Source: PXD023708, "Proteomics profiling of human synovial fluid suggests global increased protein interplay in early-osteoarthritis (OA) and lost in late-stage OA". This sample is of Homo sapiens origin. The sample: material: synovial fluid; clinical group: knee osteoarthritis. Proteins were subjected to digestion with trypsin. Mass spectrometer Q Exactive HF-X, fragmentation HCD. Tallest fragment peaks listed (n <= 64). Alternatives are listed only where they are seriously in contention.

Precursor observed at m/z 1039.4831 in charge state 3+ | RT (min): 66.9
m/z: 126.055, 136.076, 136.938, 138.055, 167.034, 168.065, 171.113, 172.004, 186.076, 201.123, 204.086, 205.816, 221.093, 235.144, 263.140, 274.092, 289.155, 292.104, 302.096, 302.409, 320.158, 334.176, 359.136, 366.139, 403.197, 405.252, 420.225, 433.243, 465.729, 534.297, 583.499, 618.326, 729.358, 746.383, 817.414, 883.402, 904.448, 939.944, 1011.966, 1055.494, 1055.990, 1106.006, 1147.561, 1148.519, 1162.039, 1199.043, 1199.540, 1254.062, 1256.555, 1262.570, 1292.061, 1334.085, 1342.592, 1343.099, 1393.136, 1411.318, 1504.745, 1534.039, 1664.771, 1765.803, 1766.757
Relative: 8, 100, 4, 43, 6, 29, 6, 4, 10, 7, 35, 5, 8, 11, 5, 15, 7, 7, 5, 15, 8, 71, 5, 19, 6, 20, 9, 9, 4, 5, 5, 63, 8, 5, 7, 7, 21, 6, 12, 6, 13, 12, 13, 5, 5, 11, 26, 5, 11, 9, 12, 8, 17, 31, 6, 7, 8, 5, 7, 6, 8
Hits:
1. LGYVTADGETSGSITC[+57.0215]GK[+57.0215]DGWSAQPTC[+57.0215]IK (medium, 70%)
Labelled peaks: 136.076 Imm-Y; 334.176 b3; 618.326 y5; 1343.099 y25++ M+1; 1199.540 y22++ M+1; 904.448 y8; 405.252 a4; 1342.592 y25++; 1147.561 y10; 1055.990 y19++ M+1; 1011.966 y18++; 1106.006 y20++; 1292.061 y24++; 1199.043 y22++; 235.144 internal YV-CO; 1256.555 y23++; 420.225 y3; 1262.570 y11; 433.243 b4; 320.158 internal GYV; 729.358 y6-NH3; 221.093 internal GY; 1334.085 y25-NH3++; 1504.745 y13; 817.414 y7; 201.123 internal VT; 883.402 y15++; 1664.771 y14; 403.197 y3-NH3; 1765.803 y15; 1055.494 y19++; 939.944 y16++; 171.113 b2; 746.383 y6; 263.140 internal YV; 359.136 internal DGW; 534.297 b5; 1162.039 y21-NH3++; 302.096 internal DGE